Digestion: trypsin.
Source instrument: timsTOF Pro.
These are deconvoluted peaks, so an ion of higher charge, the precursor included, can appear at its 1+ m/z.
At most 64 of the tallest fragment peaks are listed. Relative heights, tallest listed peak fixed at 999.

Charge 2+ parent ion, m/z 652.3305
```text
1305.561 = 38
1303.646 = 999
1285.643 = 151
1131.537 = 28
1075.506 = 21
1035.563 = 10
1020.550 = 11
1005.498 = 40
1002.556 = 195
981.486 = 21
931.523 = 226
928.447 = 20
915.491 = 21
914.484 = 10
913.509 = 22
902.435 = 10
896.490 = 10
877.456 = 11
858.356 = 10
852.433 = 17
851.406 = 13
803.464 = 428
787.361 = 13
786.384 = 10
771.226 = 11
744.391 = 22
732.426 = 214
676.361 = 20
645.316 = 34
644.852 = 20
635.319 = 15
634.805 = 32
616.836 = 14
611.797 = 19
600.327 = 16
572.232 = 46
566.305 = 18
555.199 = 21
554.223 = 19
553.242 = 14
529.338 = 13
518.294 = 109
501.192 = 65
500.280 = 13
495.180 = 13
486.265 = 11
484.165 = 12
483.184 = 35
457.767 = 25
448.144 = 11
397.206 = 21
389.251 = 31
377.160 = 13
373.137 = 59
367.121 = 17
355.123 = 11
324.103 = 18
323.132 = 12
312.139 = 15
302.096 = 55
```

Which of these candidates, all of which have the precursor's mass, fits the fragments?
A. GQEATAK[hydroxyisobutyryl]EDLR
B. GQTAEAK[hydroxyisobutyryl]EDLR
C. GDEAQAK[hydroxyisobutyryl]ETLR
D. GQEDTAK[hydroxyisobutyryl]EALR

C (GDEAQAK[hydroxyisobutyryl]ETLR). Looking at matched b and y ions, we get 0 for A, 0 for B, 11 for C and 0 for D.

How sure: 0.90
Assignments: 389.251 y3 | 518.294 y4 | 732.426 y5 | 803.464 y6 | 931.523 y7 | 1002.556 y8 | 566.305 y9++ | 302.096 b3 | 373.137 b4 | 501.192 b5 | 572.232 b6 | 500.280 y4-H2O | 913.509 y7-H2O | 355.123 b4-H2O | 483.184 b5-H2O | 484.165 b5-NH3 | 554.223 b6-H2O | 1303.646 prec